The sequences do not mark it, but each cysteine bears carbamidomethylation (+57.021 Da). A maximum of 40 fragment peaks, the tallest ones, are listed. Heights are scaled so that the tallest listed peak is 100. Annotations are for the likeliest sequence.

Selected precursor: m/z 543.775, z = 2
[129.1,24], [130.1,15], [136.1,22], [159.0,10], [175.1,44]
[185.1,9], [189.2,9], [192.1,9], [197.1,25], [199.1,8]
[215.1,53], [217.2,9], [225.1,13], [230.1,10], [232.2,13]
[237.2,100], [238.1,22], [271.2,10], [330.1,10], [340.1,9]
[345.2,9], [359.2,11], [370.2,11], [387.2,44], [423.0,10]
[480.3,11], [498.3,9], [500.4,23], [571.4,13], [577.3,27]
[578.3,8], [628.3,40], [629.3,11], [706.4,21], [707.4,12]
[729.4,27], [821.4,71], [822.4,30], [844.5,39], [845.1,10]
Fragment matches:
y(1): 175.1
a(2): 215.1
b(2)-H2O: 225.1
a(3): 330.1
b(3)-H2O: 340.1
y(3)-NH3: 370.2
y(3): 387.2
y(8)++: 423.0
y(4): 500.4
y(5): 571.4
y(6): 628.3
y(6) 13C: 629.3
y(7): 729.4
y(8): 844.5
Match: EIDTGALPDR (prob. 0.99)
PTMs: none
Elemental formula: C45H75N13O18
Monoisotopic mass: 1085.5353 Da
Bond coverage: 7 of 9
Source protein: 3-ketosteroid-9-alpha-monooxygenase, oxygenase component (kshA, A0R4R3)
Location: 10-19
Protein's organism: Mycolicibacterium smegmatis
Stretches of unproven order: E1-I2, P8-D9

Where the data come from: Biological source: Mycolicibacterium smegmatis. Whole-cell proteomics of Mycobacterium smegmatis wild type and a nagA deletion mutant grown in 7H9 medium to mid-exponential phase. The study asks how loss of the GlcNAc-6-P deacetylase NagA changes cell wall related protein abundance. Experimental condition: material: whole cells; medium: Middlebrook 7H9; time: mid-exponential phase (OD600 0.8); genotype: nagA deletion mutant. Cleaved with trypsin. Source instrument: Orbitrap Fusion. Low-resolution MS/MS; allow 0.5 m/z on fragment masses.